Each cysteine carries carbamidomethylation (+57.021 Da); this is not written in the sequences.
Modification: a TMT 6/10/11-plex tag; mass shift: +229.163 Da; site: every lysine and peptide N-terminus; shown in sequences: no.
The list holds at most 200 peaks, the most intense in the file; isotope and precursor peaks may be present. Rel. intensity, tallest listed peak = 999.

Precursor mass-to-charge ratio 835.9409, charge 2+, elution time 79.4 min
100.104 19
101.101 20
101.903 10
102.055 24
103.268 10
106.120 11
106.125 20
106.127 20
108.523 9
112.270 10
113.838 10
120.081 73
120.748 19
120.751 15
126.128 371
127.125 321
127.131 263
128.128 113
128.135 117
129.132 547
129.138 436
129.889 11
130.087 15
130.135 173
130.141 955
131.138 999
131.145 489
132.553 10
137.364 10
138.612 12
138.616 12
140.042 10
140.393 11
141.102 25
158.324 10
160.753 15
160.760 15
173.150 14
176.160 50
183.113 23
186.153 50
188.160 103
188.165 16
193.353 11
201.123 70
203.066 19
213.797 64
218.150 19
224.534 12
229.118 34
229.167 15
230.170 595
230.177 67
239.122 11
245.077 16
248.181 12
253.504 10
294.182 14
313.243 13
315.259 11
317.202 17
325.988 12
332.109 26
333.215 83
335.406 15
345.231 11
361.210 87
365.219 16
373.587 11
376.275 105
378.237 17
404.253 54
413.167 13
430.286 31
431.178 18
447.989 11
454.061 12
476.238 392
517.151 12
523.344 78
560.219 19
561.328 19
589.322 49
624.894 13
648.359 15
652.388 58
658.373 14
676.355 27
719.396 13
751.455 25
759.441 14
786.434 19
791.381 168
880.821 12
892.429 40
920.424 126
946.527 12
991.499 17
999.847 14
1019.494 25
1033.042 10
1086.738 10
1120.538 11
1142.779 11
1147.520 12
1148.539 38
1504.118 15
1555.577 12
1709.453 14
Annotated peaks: immonium E = 102.055 | immonium F = 120.081 | reporter ion = 126.128 | reporter ion = 127.125 | reporter ion = 127.131 | reporter ion = 128.128 | reporter ion = 128.135 | reporter ion = 129.132 | reporter ion = 129.138 | reporter ion = 130.135 | reporter ion = 130.141 | reporter ion = 131.138 | reporter ion = 131.145 | intact tag = 230.170 | int(SDE) = 332.109 | a_1+ = 333.215 | b_1+ = 361.210 | y_1+ = 376.275 | int(DLSD) = 431.178 | b_2+ = 476.238 | y_2+ = 523.344 | a_3+ = 561.328 | b_3+ = 589.322 | a_4+ = 648.359 | y_3+ = 652.388 | b_4+ = 676.355 | y_4+ = 751.455 | b_5+ = 791.381 | a_6+ = 892.429 | b_6+ = 920.424 | a_7+ = 991.499 | b_7+ = 1019.494 | a_8+ = 1120.538 | b_8+ = 1148.539
Potential peptides:
#1 MDLSDEVEFK [99%]
Modified residues: only the fixed ones
Precursor mass error: +2.0 ppm
Share of listed intensity explained: 83%
Bond coverage: 9 of 9
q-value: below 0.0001
Species: Drosophila melanogaster
Precursor neutral mass: 1669.867 Da

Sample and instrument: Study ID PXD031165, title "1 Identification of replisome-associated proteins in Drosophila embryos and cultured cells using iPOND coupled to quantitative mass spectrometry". Sampled organism(s): Drosophila melanogaster. The sample: material: whole embryos; time: 3-5 h after egg laying (post-MZT); extract: iPOND streptavidin pull-down of EdU-labelled nascent chromatin; multiplexed conditions: EdU pulse and thymidine chase replicates. Digest: trypsin. Peptides were fragmented with HCD.